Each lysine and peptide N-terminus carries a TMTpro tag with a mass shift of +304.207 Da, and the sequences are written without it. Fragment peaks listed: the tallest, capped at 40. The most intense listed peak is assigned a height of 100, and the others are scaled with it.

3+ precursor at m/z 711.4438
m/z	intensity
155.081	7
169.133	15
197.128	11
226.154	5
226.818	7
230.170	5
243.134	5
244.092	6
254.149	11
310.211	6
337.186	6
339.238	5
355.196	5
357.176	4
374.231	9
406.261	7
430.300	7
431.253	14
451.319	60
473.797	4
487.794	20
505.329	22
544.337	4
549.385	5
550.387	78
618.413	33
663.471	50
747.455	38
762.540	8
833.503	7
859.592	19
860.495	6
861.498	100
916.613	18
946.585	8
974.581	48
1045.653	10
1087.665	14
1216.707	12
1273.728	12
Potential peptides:
1. TVLENIIEGPVIVK, probability 99%
Mods: only the fixed ones; Molecular formula: C86[13C]14H172N18[15N]4O27; Error: -0.8 ppm; Explained intensity: 86%; Bonds covered: 13 of 13; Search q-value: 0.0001; Neutral mass: 2131.310 Da; Order not shown by the fragments: none
Peak assignments:
155.081	7	int(GP)
169.133	15	int(PV-CO)
197.128	11	int(PV)
226.154	5	?
226.818	7	?
230.170	5	?
243.134	5	int(LE)
244.092	6	int(EN)
254.149	11	int(GPV)
310.211	6	int(PVI)
337.186	6	?
339.238	5	?
355.196	5	?
357.176	4	int(LEN)
374.231	9	?
406.261	7	b1
430.300	7	y5(2+)
431.253	14	?
451.319	60	y1
473.797	4	?
487.794	20	?
505.329	22	b2
544.337	4	?
549.385	5	?
550.387	78	y2
618.413	33	b3
663.471	50	y3
747.455	38	b4
762.540	8	y4
833.503	7	a5
859.592	19	y5
860.495	6	?
861.498	100	b5
916.613	18	y6
946.585	8	a6
974.581	48	b6
1045.653	10	y7
1087.665	14	b7
1216.707	12	b8
1273.728	12	b9

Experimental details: Protein digestion was performed with trypsin. Data acquired on Orbitrap Fusion Lumos.